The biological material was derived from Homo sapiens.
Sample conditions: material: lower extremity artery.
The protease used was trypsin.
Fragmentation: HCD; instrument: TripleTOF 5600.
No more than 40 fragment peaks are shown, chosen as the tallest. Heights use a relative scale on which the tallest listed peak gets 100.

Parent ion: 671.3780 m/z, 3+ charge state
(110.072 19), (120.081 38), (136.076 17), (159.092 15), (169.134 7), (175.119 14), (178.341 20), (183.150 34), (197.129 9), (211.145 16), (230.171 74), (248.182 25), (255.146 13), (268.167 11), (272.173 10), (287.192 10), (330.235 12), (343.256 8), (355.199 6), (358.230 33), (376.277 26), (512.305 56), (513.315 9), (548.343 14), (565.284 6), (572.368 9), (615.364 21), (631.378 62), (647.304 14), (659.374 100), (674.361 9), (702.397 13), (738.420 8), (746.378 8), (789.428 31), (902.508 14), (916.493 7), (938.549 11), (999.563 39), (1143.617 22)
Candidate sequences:
  (+229.16)-GAPGFPLGSPLSSPVFPR (prob. 0.99)
Modified residues: a TMT 6/10/11-plex tag on the N-terminus
Error: +1.4 ppm
Protein match: Desmin (DES, P17661)
Residues: 20-37
Taxon: Homo sapiens
Measured neutral mass: 2011.112 Da
Residues whose order the peaks leave open: P3-G4, P6-L7, G8-S9, P14-F16
Peak annotations: 175.119 is y1, 272.173 is y2, 615.364 is y5, 702.397 is y6, 789.428 is y7, 902.508 is y8, 999.563 is y9, 1143.617 is y11, 287.192 is b1, 358.230 is b2, 512.305 is b4, 659.374 is b5, 255.146 is y2-NH3, 738.420 is b6-H2O, 330.235 is a2, 631.378 is a5, 169.134 is internal-PV-CO, 183.150 is internal-PL-CO, 197.129 is internal-PV, 211.145 is internal-PL, 268.167 is internal-PLG, 355.199 is internal-PLGS, 120.081 is Imm-F, 230.171 is whole tag